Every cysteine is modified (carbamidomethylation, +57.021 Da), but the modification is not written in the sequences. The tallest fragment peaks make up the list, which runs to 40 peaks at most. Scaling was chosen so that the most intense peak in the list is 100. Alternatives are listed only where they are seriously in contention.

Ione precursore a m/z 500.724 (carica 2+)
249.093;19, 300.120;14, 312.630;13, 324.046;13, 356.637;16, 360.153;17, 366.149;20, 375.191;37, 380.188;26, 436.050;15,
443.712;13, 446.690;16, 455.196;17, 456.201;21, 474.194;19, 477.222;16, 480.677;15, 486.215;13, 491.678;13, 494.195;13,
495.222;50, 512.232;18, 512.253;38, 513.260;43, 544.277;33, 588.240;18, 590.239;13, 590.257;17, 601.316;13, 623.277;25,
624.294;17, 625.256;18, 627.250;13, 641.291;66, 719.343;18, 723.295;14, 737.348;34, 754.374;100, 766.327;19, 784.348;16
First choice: DMLEHGGNK
Match confidence: 0.99
Also possible: none found
Modifications: none; Theoretical neutral mass: 999.4444 Da; Bonds covered: 4 of 8; Order taken from the database: D1-M2, G6-K9
Identified fragments:
b3: 360.153
internal-HGGN: 366.149
y4: 375.191
internal-LEH: 380.188
y5-NH3: 495.222
y5: 512.253
y6-H2O: 623.277
y6: 641.291
y7-NH3: 737.348
y7: 754.374

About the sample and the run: Experimental condition: organism: Macaca fascicularis; material: sperm. Cleavage enzyme: trypsin. Instrument: timsTOF Pro.